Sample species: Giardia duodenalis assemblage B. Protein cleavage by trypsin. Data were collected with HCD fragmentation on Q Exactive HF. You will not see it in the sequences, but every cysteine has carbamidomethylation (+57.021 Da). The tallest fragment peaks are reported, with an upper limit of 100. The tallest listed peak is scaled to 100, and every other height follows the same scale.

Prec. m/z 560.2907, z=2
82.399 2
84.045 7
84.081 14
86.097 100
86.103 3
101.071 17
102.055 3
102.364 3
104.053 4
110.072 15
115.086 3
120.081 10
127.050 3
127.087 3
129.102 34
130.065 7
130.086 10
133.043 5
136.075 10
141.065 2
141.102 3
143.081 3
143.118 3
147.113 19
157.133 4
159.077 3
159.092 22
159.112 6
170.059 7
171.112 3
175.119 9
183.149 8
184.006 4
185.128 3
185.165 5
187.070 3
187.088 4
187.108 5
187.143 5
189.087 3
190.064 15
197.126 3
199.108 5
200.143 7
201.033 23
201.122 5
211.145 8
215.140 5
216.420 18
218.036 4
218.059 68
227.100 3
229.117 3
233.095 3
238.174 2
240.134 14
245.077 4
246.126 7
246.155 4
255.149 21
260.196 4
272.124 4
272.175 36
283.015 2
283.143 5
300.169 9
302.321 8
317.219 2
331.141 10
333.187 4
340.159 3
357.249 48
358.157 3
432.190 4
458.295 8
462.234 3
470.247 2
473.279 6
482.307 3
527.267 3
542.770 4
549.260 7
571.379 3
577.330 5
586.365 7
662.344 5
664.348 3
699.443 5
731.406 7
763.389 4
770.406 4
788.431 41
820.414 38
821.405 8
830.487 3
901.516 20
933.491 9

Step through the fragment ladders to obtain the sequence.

In neutral form, the 2+ precursor at m/z 560.2907 has a mass of 1118.567 Da.

y ladder, read from the C-terminal end, beginning with water plus a proton (19.018):
y1 175.119: +156.101 = R
y2 246.155: +71.036 = A
y3 333.187: +87.032 = S
y4 462.234: +129.047 = E
y5 549.260: +87.026 = S
y6 662.344: +113.084 = L/I
y7 763.389: +101.045 = T
y8 820.414: +57.025 = G
y9 933.491: +113.077 = L/I
Taking the last y ion from MH+ leaves 186.08 = W

Sequence matched: WLGTLSESAR (theoretical mass 1118.572 Da). The mass differences alone cannot distinguish L from I.

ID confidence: very strong, 99%
Peak annotations: 84.045 [immonium E-H2O]; 86.097 [immonium L/I]; 102.055 [immonium E]; 159.092 [immonium W]; 175.119 [y(1)+]; 246.155 [y(2)+]; 272.175 [a(2)+]; 300.169 [b(2)+]; 333.187 [y(3)+]; 462.234 [y(4)+]; 549.260 [y(5)+]; 662.344 [y(6)+]; 763.389 [y(7)+]; 820.414 [y(8)+]; 933.491 [y(9)+]
Probably mixed in: GCIGCLTPLK, 2+, precursor 559.79. Ions: 147.113 [y(1)+]; 218.059 [b(2)+]; 260.196 [y(2)+]; 331.141 [b(3)+]; 357.249 [y(3)+]; 458.295 [y(4)+]; 571.379 [y(5)+]; 731.406 [y(6)+]; 788.431 [y(7)+]; 901.516 [y(8)+]